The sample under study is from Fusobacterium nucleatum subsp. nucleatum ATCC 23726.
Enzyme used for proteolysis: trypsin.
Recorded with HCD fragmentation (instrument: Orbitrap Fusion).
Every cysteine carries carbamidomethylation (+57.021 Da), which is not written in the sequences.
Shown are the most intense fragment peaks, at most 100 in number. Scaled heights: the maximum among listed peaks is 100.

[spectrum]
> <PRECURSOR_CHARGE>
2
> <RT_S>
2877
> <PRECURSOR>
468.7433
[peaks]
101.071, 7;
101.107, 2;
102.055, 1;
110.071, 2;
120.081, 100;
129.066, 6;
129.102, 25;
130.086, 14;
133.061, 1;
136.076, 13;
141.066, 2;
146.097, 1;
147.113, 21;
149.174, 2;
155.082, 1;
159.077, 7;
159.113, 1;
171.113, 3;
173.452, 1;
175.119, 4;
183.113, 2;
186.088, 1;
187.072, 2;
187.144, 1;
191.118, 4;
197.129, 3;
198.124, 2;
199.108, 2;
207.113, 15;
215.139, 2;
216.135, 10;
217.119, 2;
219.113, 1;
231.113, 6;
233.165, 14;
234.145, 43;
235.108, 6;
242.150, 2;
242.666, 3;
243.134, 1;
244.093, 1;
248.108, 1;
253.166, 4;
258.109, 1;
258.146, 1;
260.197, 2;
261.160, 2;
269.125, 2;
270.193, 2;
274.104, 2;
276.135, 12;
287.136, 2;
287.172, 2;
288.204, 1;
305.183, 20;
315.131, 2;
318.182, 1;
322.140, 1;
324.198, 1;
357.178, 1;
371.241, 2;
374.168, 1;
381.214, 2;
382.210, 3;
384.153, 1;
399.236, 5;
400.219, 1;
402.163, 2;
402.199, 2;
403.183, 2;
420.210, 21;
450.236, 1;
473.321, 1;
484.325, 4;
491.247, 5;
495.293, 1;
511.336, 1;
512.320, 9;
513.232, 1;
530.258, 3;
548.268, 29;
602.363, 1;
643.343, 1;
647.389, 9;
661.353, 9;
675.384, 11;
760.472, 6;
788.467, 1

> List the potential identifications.
GAFLGAN[+0.9840]ASK [very high, 99%]

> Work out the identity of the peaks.
ion	m/z
a2+	101.071
immonium K	101.107
immonium F	120.081
b2+	129.066
y1-H2O+	129.102
y1-NH3+	130.086
internal AS-H2O	141.066
y1+	147.113
internal AS	159.077
internal LG	171.113
internal AN[+0.9840]	187.072
internal AF-CO	191.118
y2-H2O+	216.135
y2-NH3+	217.119
internal AF	219.113
internal FL-CO	233.165
y2+	234.145
internal LGA	242.150
internal GAN[+0.9840]	244.093
internal AN[+0.9840]A	258.109
internal FL	261.160
internal N[+0.9840]AS	274.104
b3+	276.135
y3-H2O+	287.172
y3+	305.183
internal GAN[+0.9840]A	315.131
internal FLG	318.182
internal LGAN[+0.9840]	357.178
y4-H2O+	402.199
y4-NH3+	403.183
y4+	420.210
y5+	491.247
y6-H2O+	530.258
y6+	548.268
y7-H2O+	643.343
y7+	661.353

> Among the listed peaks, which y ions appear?
y1, y2, y3, y4, y5, y6 and y7.